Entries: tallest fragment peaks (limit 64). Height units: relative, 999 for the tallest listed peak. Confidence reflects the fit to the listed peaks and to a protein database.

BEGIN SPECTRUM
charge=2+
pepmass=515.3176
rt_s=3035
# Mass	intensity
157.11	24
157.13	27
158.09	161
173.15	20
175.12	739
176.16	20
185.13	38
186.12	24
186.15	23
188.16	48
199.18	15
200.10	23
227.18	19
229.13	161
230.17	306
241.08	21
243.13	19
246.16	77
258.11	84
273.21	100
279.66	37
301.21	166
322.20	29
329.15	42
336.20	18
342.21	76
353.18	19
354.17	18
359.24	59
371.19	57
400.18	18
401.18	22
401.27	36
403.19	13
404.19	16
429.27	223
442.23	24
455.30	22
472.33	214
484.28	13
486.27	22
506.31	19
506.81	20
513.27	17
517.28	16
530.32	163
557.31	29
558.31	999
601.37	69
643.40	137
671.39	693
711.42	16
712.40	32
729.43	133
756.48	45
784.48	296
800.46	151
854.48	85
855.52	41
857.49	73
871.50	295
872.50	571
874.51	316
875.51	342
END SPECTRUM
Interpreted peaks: {"y1+ +R": 175.12, "y2+ +A": 246.16, "y3+ +L": 359.24, "y4+ +I": 472.33, "y5+ +E": 601.37, "y6+ +Q": 729.43, "b1+ +[TMT6plex]-A": 301.21, "b2+ +Q": 429.27, "b3+ +E": 558.31, "b4+ +I": 671.39, "b5+ +L": 784.48, "b6+ +A": 855.52, "y1-H2O+": 157.11, "y1-NH3+": 158.09, "y2-NH3+": 229.13, "y3-NH3+": 342.21, "y4-NH3+": 455.30, "y6-H2O+": 711.42, "y6-NH3+": 712.40, "a1+": 273.21, "a2+": 401.27, "a3+": 530.32, "a4+": 643.40, "a5+": 756.48, "prec-H2O++": 506.31, "prec-NH3++": 506.81, "LA-CO internal": 157.13, "LA internal": 185.13, "IL-CO internal": 199.18, "IL internal": 227.18, "EI internal": 243.13, "QE internal": 258.11, "QEI-H2O internal": 353.18, "QEI internal": 371.19, "QEIL internal": 484.28, "whole tag": 230.17}
Top candidate: [TMT6plex]-AQEILAR
Confidence in the match: 0.99
Mods: a TMT 6/10/11-plex tag on the N-terminus | Elemental formula: C42[13C]4H81N12[15N]O13 | Intensity explained: 69% | Bonds covered: 6 of 6 | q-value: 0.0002 | From protein: Sodium/potassium-transporting ATPase subunit alpha-3 (Atp1a3, Q6PIC6) | Order taken from the database: none

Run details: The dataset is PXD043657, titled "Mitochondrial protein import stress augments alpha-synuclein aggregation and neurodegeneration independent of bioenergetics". The biological material was derived from Mus musculus. Sample details: material: spinal cord, Triton X-100 insoluble fraction; extract: 0.5% Triton X-100 insoluble fraction. Enzyme used for proteolysis: trypsin. Acquisition was done on Orbitrap Fusion Lumos.